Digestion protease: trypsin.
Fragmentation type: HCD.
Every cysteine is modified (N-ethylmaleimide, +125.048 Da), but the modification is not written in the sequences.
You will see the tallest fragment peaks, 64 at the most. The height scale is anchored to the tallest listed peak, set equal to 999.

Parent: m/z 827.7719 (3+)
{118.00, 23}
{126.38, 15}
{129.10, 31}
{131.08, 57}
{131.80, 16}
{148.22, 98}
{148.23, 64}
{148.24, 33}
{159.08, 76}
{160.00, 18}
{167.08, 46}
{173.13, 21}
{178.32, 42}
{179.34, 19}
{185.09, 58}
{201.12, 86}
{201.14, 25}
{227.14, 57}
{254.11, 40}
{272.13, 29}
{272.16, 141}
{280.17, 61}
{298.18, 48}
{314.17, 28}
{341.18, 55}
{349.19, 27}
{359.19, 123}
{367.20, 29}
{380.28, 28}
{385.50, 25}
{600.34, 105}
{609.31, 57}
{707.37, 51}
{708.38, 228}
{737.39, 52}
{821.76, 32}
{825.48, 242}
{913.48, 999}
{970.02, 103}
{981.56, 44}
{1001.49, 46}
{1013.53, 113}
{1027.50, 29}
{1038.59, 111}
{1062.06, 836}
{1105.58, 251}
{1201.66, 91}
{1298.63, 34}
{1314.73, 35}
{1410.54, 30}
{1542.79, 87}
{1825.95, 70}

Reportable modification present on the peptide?
None to report.

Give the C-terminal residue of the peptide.
That is lysine (K).

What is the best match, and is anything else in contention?
1) SALSPSLPSVCLYGGVPKPEQVK (0.99)

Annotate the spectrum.
129.10 = y1-H2O | 131.08 = a2 | 159.08 = b2 | 167.08 = internal SP-H2O | 173.13 = internal LS-CO | 185.09 = internal SP | 201.12 = internal LS | 272.16 = b3 | 280.17 = internal LSP-H2O | 298.18 = internal LSP | 341.18 = b4-H2O | 359.19 = b4 | 600.34 = y5 | 737.39 = y20^3 | 821.76 = precursor-H2O^3 | 825.48 = y7 | 913.48 = y16^2 | 970.02 = y17^2 | 981.56 = y9 | 1013.53 = y18^2 | 1038.59 = y10 | 1062.06 = y19^2 | 1105.58 = y20^2 | 1201.66 = y11 | 1314.73 = y12 | 1542.79 = y13 | 1825.95 = y16